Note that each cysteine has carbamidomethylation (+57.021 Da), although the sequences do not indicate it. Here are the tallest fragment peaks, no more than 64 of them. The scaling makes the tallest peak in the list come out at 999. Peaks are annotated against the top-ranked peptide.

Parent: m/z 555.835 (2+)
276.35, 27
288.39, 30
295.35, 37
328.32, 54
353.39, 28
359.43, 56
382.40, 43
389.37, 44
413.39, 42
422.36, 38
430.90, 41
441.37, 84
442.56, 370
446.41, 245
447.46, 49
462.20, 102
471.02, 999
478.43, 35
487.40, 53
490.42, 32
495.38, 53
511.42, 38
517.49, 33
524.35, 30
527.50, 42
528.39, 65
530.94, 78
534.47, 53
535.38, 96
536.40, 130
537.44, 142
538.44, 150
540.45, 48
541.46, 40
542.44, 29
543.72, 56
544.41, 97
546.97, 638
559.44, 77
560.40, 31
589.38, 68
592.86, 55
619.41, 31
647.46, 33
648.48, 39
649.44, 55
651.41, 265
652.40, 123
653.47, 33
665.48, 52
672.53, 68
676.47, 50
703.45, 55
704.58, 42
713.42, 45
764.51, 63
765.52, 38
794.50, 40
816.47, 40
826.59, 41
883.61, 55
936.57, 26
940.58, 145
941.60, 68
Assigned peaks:
288.39 → y(2)
359.43 → y(3)
422.36 → b(5)-NH3
442.56 → y(8)^2
446.41 → y(4)
447.46 → y(4) M+1
471.02 → y(9)^2
535.38 → b(6)-NH3
546.97 → p-H2O^2
559.44 → y(5)
560.40 → y(5) M+1
647.46 → b(7)-H2O
648.48 → b(7)-NH3
665.48 → b(7)
672.53 → y(6)
883.61 → y(8)
936.57 → b(10)
940.58 → y(9)
941.60 → y(9) M+1
Leading candidate: GIGPNLLSAIR
How sure: very high, 99%
Modifications: none | Formula: C49H87N15O14 | Monoisotopic mass: 1109.6557 Da | Explained intensity: 53% | Protein: Endonuclease/exonuclease/phosphatase family domain-containing protein 1 (A0A8W8JT54) | Position in protein: 191-201 | Precursor neutral mass: 1109.655 Da | Order not fixed by the main ion series: G1-I2, P4-N5

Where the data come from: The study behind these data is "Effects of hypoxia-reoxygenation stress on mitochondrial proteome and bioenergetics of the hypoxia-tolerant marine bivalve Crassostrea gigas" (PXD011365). Sample source (organism): Magallana gigas. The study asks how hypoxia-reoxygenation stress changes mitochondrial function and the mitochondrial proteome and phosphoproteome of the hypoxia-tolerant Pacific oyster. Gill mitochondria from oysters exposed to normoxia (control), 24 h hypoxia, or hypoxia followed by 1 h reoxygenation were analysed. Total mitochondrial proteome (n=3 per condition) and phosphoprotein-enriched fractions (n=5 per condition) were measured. Sample details: material: gill mitochondria; extract: phosphoprotein-enriched mitochondrial proteins. Cleavage enzyme: trypsin. MS2 resolution: low (0.5 m/z tolerance).